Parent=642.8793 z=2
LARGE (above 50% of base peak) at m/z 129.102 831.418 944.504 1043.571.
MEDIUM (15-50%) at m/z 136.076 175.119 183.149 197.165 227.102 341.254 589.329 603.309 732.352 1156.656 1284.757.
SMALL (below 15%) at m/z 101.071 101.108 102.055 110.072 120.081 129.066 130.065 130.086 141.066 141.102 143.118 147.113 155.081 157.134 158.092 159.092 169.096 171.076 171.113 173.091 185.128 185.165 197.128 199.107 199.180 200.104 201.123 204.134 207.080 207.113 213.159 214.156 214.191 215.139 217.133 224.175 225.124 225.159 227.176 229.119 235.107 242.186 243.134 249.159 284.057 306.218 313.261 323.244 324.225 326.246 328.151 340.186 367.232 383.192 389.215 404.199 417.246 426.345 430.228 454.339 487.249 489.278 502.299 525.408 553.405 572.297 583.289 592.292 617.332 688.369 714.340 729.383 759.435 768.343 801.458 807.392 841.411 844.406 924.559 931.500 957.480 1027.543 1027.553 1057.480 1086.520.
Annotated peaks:
ion	m/z
y1	175.119
y3	417.246
y5	603.309
y6	732.352
y7	831.418
y8	944.504
y9	1043.571
y10	1156.656
b2	242.186
b3	341.254
b4	454.339
b5	553.405
y1-NH3	158.092
y6-H2O	714.340
b2-H2O	224.175
b2-NH3	225.159
b3-H2O	323.244
b3-NH3	324.225
a1	101.108
a2	214.191
a3	313.261
a4	426.345
a5	525.408
precursor	1284.757
int(LV-CO)	185.165
int(VE-CO)	201.123
int(LV)	213.159
int(EL-CO)	215.139
int(EL-H2O)	225.124
int(VE)	229.119
int(EL)	243.134
int(LVI)	326.246
immonium E	102.055
Suggested sequence: KLVIVEGELER
Probability correct: 99%
Modified residues: none
Molecular formula: C57H101N15O18
Calculated mass: 1283.7449 Da
Bond coverage: 8 of 10
Precursor neutral mass: 1283.744 Da
Residues whose order the peaks leave open: G7-E8, L9-E10

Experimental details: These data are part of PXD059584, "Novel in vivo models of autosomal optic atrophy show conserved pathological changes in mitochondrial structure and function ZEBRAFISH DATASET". Material from Danio rerio was analysed. Recorded for this sample: material: larval heads. Enzyme used for proteolysis: trypsin. The spectra were recorded on Q Exactive. Peaks come from MaxQuant's processed lists, in which most multiply charged fragments are given as 1+.